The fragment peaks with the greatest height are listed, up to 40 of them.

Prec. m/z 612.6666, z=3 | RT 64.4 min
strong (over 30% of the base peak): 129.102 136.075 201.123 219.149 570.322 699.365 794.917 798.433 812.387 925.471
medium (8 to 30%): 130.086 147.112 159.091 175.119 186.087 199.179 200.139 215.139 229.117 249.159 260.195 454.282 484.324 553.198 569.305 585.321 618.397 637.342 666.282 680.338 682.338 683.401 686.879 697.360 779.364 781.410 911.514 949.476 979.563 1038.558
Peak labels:
* 147.112 = y1
* 260.195 = y2
* 454.282 = y4
* 569.305 = y5
* 697.360 = y6
* 812.387 = y7
* 925.471 = y8
* 1038.558 = y9
* 229.117 = b2
* 585.321 = b5
* 699.365 = b6
* 798.433 = b7
* 911.514 = b8
* 570.322 = b10(2+)
* 129.102 = y1-H2O
* 130.086 = y1-NH3
* 680.338 = y6-NH3
* 682.338 = b6-NH3
* 781.410 = b7-NH3
* 201.123 = a2
Best match: DLKLDNVLLDQDGHIK
How sure: 99%
Competing matches: none close
Monoisotopic mass: 1834.9789 Da
Precursor error: -0.5 ppm
Cleavages seen: 11 of 15
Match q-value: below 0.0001
From protein: Protein kinase C (100116629, A0A7M7LQG2)
Position in protein: 469-484
Residues whose order the peaks leave open: D1-L2, K3-D5, G13-H14

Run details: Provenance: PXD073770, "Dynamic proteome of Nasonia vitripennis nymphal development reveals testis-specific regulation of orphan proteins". Organism: Nasonia vitripennis. Digestion: trypsin. Instrument used: Q Exactive HF.